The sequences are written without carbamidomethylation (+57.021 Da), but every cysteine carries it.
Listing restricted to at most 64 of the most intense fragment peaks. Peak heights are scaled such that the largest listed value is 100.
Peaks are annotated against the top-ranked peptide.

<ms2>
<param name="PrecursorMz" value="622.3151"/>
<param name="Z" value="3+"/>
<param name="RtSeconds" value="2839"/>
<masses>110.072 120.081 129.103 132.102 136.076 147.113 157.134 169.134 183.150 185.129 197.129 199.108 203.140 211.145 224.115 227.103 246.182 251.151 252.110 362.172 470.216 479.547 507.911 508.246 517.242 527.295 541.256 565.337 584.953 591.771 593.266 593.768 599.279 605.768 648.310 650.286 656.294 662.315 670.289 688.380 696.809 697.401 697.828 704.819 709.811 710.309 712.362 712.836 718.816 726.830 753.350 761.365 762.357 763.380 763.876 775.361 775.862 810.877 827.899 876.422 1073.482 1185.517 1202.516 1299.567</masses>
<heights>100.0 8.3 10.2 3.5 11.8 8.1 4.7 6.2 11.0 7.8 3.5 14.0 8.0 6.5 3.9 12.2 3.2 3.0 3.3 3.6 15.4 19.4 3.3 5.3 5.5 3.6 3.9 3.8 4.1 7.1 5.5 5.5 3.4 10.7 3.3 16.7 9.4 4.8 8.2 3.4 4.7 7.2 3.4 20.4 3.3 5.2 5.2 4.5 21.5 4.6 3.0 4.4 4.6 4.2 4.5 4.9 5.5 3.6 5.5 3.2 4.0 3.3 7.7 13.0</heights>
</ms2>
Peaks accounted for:
* 110.072 = imm. H
* 132.102 = y1
* 183.150 = a2
* 185.129 = y2-H2O
* 203.140 = y2
* 211.145 = b2
* 599.279 = internal-PESER
* 697.828 = b12-H2O(2+)
* 712.362 = b6
* 763.380 = y13(2+)
* 763.876 = y13(2+) iso1
* 775.361 = b13(2+)
* 775.862 = b13(2+) iso1
* 827.899 = y14(2+)
* 876.422 = y15(2+)
Best candidate: LPESERLPCSENHLAL 90%
Error: +4.6 ppm; Intensity explained: 34%; Bond coverage: 7 of 15; Precursor neutral mass: 1863.923 Da; Specificity: one end was not made by the enzyme

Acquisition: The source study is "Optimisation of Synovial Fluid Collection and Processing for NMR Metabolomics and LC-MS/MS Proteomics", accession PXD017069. The sample originates from Equus caballus. Sample conditions: material: synovial fluid; digestion: Lys-C then trypsin. Digested with trypsin. MS used: Q Exactive.